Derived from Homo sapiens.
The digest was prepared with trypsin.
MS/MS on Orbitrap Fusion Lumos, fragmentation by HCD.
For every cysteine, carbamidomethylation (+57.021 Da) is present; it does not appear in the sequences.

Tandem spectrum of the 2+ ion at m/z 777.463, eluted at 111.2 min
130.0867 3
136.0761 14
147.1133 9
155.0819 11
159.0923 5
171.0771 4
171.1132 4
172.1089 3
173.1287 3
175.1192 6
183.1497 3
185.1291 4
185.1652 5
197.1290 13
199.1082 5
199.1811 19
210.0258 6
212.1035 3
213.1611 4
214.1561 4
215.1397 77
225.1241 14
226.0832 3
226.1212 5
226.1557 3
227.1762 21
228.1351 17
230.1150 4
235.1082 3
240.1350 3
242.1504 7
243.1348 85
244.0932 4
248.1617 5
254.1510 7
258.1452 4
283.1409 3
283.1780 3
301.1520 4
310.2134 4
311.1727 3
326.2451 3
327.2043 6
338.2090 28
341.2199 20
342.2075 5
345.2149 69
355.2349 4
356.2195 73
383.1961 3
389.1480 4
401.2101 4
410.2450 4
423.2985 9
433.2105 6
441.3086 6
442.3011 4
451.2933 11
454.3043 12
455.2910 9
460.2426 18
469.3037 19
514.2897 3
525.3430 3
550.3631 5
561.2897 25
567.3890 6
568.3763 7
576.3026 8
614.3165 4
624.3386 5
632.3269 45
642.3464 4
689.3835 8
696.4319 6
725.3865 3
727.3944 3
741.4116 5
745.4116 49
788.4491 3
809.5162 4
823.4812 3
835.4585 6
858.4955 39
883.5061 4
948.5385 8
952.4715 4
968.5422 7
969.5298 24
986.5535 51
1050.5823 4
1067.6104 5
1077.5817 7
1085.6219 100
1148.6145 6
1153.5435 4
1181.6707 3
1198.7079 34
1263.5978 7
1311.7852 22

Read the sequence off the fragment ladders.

The precursor ion at m/z 777.463 carries charge 2+, so its neutral mass is 1552.911 Da.

Reading from the C-terminal end, the y series starts at water plus a proton (19.018):
y1 147.1133: +128.0955 = K
y2 248.1617: +101.0484 = T
y3 345.2149: +97.0532 = P
y4 460.2426: +115.0277 = D
y5 561.2897: +101.0471 = T
y6 632.3269: +71.0372 = A
y7 745.4116: +113.0847 = L/I
y8 858.4955: +113.0839 = L/I
y9 986.5535: +128.0580 = Q
y10 1085.6219: +99.0684 = V
y11 1198.7079: +113.0860 = L/I
y12 1311.7852: +113.0773 = L/I
Whole peptide (MH+) minus the last y ion: 242.13 = a gap, perhaps E + L/I, or K + N

b series (read from the N-terminus; start 1.007, a proton):
b2 243.1348: +242.1275 = a gap, perhaps E + L/I, or K + N
b3 356.2195: +113.0847 = L/I
b4 469.3037: +113.0842 = L/I
b5 568.3763: +99.0726 = V
b6 696.4319: +128.0556 = Q
b7 809.5162: +113.0843 = L/I

Combined: [242.1275]LLVQLLATDPTK. These steps give only the mass of each gap. Mass does not tell L from I, so L stands for either.

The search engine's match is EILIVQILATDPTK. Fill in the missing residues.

- EI: calculated 242.127, observed 242.1275
The peptide's calculated mass is 1552.908 Da.

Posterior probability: 99%
Ions assigned:
1085.6219	y10
243.1348	b2
215.1397	a2
356.2195	b3
345.2149	y3
986.5535	y9
745.4116	y7
632.3269	y6
858.4955	y8
1198.7079	y11
338.2090	b3-H2O
561.2897	y5
969.5298	y9-NH3
1311.7852	y12
227.1762	internal-IL
341.2199	internal-IVQ
199.1811	internal-IL-CO
469.3037	b4
460.2426	y4
228.1351	internal-VQ
225.1241	b2-H2O
454.3043	internal-LIVQ
451.2933	b4-H2O
147.1133	y1
968.5422	y9-H2O
242.1504	internal-QI
568.3763	b5
327.2043	y3-H2O
696.4319	b6
441.3086	a4
248.1617	y2
1067.6104	y10-H2O
199.1082	internal-PT
185.1652	internal-IV-CO
550.3631	b5-H2O
171.1132	internal-PT-CO
213.1611	internal-IV
355.2349	internal-QIL
614.3165	y6-H2O
185.1291	internal-LA
809.5162	b7
214.1561	internal-QI-CO
130.0867	y1-NH3
727.3944	y7-H2O
326.2451	internal-LIV